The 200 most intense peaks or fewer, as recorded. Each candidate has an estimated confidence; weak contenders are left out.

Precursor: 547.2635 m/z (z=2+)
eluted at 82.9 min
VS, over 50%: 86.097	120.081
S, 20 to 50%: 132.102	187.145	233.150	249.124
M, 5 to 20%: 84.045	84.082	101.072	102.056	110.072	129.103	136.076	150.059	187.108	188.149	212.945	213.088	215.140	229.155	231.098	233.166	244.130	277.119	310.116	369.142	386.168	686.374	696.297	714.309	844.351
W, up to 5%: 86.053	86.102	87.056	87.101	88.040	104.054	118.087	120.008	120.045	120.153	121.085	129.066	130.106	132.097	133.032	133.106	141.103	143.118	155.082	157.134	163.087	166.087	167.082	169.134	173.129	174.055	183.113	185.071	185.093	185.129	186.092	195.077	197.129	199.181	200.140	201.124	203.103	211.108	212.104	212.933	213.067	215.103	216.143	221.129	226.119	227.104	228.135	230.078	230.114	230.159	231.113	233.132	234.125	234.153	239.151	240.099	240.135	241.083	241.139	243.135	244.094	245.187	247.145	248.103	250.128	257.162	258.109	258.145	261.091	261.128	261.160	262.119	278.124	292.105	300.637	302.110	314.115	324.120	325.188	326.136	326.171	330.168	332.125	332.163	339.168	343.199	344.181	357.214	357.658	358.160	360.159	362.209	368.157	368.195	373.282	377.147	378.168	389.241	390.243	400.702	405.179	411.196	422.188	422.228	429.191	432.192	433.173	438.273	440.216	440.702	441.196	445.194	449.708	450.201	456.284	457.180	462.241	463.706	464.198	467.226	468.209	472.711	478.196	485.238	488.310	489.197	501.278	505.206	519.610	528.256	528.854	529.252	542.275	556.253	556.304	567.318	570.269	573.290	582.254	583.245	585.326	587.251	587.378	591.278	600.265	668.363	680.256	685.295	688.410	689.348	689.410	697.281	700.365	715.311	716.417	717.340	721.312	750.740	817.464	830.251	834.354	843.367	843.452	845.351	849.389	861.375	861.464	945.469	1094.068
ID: QEQVDNFTL
Match probability: 0.99
Mods: none | Elemental formula: C47H72N12O18 | Precursor error: +3.4 ppm | Backbone bonds with an ion: 7 of 8 | Protein match: MICOS complex subunit MIC60 (IMMT, Q16891) | Residues: 529-537 | Taxon: Homo sapiens | Observed mass: 1092.512 Da | Order not fixed by the main ion series: Q1-E2
Peak annotations: 120.081 -> Imm-F, 86.097 -> Imm-L/I, 132.102 -> y(1), 249.124 -> FT internal, 233.150 -> y(2), 369.142 -> b(3)-NH3, 101.072 -> a(1), 215.140 -> y(2)-H2O, 84.045 -> Imm-E-H2O, 714.309 -> b(6), 187.108 -> VD-CO internal, 102.056 -> Imm-E, 696.297 -> b(6)-H2O, 386.168 -> b(3), 844.351 -> b(7)-NH3, 258.109 -> b(2), 121.085 -> Imm-F isotope, 230.078 -> DN internal, 241.083 -> b(2)-NH3, 240.099 -> b(2)-H2O, 87.056 -> Imm-N, 468.209 -> b(4)-NH3, 600.265 -> b(5), 485.238 -> b(4), 697.281 -> b(6)-NH3, 368.157 -> b(3)-H2O, 582.254 -> b(5)-H2O, 467.226 -> b(4)-H2O, 250.128 -> FT internal isotope, 230.114 -> a(2), 221.129 -> FT-CO internal, 87.101 -> Imm-L/I isotope, 88.040 -> Imm-D, 715.311 -> b(6) isotope, 234.125 -> NF-CO internal, 377.147 -> DNF internal, 845.351 -> b(7)-NH3 isotope, 200.140 -> QV-CO internal, 362.209 -> y(3)-H2O, 843.367 -> b(7)-H2O, 262.119 -> NF internal, 861.375 -> b(7), 591.278 -> y(5)-H2O, 231.113 -> FT-H2O internal, 228.135 -> QV internal, 478.196 -> DNFT internal, 216.143 -> y(2)-H2O isotope, 133.106 -> y(1) isotope, 215.103 -> VD internal, 234.153 -> y(2) isotope

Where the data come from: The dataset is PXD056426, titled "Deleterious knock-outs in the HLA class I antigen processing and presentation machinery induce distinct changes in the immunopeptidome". Taxonomy: Homo sapiens. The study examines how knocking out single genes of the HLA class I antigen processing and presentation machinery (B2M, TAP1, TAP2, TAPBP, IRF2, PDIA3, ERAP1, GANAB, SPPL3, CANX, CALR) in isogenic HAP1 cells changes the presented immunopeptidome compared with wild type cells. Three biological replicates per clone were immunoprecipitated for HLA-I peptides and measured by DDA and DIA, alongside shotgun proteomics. Conditions of this sample: strain: HAP1; material: cultured cells; extract: HLA class I immunopeptides (W6/32 immunoprecipitation). The peptides under study were measured in the absence of a protease digestion step. MS instrument: Q Exactive HF | fragmentation: HCD.